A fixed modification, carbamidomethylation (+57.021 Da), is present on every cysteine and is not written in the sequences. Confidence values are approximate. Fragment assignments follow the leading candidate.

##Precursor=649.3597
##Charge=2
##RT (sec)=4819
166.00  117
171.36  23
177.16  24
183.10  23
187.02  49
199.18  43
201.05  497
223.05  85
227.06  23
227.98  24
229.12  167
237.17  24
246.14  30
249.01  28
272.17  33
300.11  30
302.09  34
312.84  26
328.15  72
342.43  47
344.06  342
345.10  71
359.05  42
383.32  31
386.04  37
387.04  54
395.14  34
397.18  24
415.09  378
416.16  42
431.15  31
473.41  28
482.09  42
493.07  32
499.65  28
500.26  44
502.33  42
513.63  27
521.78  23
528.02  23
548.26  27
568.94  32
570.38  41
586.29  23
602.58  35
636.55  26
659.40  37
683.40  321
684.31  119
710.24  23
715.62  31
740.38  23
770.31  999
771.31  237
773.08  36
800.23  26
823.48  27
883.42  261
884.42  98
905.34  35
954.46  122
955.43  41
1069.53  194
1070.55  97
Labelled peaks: 246.14 (y2 +AR), 359.05 (y3 +I), 586.29 (y5 +IN), 683.40 (y6 +P), 770.31 (y7 +S), 883.42 (y8 +I), 954.46 (y9 +A), 1069.53 (y10 +D), 229.12 (b2 +DI), 344.06 (b3 +D), 415.09 (b4 +A), 397.18 (b4-H2O), 201.05 (a2), 387.04 (a4), 500.26 (a5), 416.16 (b4 iso1), 684.31 (y6 iso1), 771.31 (y7 iso1), 884.42 (y8 iso1), 955.43 (y9 iso1), 1070.55 (y10 iso1)
Putative peptide: DIDAISPINIAR - high, 99%
PTMs: none
Molecular formula: C56H96N16O19
Precursor error: +0.8 ppm
Intensity explained: 73%
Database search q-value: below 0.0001
Observed mass: 1296.705 Da

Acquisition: Material from Filifactor alocis was analysed. Sample details: material: cells; medium: fastidious anaerobe agar; time: 3 days; extract: tryptic digest (PreOmics iST). Proteins were subjected to digestion with trypsin. Fragmentation by HCD; spectra measured on Orbitrap Fusion. Fragment m/z values are accurate only to about 0.5.